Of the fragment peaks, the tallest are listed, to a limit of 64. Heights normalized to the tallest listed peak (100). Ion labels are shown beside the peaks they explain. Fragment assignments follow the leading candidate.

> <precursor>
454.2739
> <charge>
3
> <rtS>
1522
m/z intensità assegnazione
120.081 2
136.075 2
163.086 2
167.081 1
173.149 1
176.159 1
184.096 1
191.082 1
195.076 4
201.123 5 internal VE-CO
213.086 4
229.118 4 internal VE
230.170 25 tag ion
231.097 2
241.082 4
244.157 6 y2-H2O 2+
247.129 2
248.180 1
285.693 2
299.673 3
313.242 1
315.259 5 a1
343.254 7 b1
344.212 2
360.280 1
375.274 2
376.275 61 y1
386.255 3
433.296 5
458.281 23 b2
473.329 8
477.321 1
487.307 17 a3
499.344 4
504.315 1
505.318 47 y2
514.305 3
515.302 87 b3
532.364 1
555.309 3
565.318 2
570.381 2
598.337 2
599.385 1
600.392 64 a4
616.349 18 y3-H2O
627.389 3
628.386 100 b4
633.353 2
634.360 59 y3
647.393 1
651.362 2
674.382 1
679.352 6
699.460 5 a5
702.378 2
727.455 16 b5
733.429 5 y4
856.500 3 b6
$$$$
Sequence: [TMT6plex]-IDGLVEEK[TMT6plex] (prob. 99%)
Modified residues: a TMT 6/10/11-plex tag on the N-terminus and a TMT 6/10/11-plex tag on K8
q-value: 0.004
Observed mass: 1359.800 Da
Order taken from the database: none

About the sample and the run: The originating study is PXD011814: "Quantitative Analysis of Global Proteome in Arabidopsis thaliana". The sample under study is from Arabidopsis thaliana. Experimental condition: material: seedling. Proteins were digested with trypsin. Which instrument and fragmentation? Q Exactive and HCD.